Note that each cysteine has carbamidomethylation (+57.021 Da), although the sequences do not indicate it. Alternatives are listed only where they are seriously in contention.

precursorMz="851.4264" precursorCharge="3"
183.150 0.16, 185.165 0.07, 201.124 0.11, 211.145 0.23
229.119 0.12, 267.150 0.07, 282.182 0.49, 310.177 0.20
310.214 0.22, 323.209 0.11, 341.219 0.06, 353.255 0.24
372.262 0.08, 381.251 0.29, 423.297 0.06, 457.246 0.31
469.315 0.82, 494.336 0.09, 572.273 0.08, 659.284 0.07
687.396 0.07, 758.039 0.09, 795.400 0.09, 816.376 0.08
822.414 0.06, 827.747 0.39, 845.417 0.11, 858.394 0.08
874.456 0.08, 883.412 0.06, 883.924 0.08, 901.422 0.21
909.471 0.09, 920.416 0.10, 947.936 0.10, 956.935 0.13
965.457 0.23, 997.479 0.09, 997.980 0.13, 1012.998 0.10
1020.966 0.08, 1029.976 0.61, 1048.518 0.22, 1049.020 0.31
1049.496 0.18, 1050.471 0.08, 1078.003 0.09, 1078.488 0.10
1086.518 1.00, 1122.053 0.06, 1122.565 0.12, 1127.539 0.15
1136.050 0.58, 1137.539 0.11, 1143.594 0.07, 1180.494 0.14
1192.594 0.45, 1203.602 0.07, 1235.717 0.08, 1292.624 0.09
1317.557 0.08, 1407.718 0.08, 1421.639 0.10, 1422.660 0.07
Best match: APLVLEQGLRGTHMENAYDFYK, almost certain
Chemical formula: C115H174N30O34S; Calculated mass: 2551.2529 Da; Error: +1.7 ppm; Share of listed intensity explained: 70%; From protein: Hydroxymethylglutaryl-CoA synthase, mitochondrial (Hmgcs2, P54869)
Marked peaks: 183.150 [internal PL-28]; 211.145 [internal PL]; 282.182 [b3]; 310.177 [y2]; 310.214 [internal PLV]; 353.255 [a4]; 381.251 [b4]; 423.297 [internal PLVL]; 457.246 [y3]; 494.336 [b5]; 572.273 [y4]; 659.284 [y10^2]; 795.400 [y20^3]; 816.376 [y13^2]; 827.747 [y21^3]; 845.417 [precursor-18^3]; 901.422 [y15^2]; 909.471 [b17^2]; 920.416 [y7]; 956.935 [y16-17^2]; 965.457 [y16^2]; 1020.966 [y17-18^2]; 1029.976 [y17^2]; 1048.518 [b19^2]; 1049.020 [b19^2 13C]; 1078.003 [y18-17^2]; 1086.518 [y18^2]; 1122.053 [b20^2]; 1122.565 [b20^2 13C]; 1127.539 [y19-17^2]; 1136.050 [y19^2]; 1180.494 [y9]; 1192.594 [y20^2]; 1235.717 [b12]; 1317.557 [y10]

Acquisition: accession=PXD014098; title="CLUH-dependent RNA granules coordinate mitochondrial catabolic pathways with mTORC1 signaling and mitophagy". organism=Mus musculus. Sample conditions: material: primary hepatocytes; genotype: liver-specific Cluh knockout. Proteins were proteolysed with trypsin. Spectra from Q Exactive, fragmentation method HCD.